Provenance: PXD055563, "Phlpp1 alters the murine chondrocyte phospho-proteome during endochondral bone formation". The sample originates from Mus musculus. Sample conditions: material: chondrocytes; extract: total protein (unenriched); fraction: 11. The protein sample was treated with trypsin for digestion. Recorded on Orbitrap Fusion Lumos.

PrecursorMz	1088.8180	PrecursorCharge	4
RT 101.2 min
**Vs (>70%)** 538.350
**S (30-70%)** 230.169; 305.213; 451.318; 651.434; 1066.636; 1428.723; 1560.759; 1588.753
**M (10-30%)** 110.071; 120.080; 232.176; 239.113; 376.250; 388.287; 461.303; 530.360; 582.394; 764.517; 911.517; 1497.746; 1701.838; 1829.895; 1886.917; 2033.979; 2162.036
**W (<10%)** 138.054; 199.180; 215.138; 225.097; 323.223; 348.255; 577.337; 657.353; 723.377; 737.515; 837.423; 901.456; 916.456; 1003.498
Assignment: (tmtpro)-K(tmtpro)EAESC(cam)DC(cam)LQGFQLTHSLGGGTGSGMGTLLISK(tmtpro)
Probability correct: 90%
Molecular formula: C167[13C]21H310N44[15N]6O60S3; Calculated mass: 4351.2432 Da; Error: -0.1 ppm; Bond coverage: 15 of 32; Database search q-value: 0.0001; Residues whose order the peaks leave open: E2-E4, L14-L29
Assignments: 538.350 y2 | 1588.753 b8 | 1428.723 b7 | 651.434 y3 | 451.318 y1 | 305.213 cleaved tag | 1560.759 a8 | 1066.636 b4 | 764.517 y4 | 110.071 imm(H) | 1886.917 b11 | 1701.838 b9 | 1829.895 b10 | 120.080 imm(F) | 2033.979 b12 | 239.113 int. TH | 2162.036 b13 | 225.097 int. HS | 737.515 b1 | 215.138 int. LT | 577.337 b5(2+) | 657.353 b6(2+)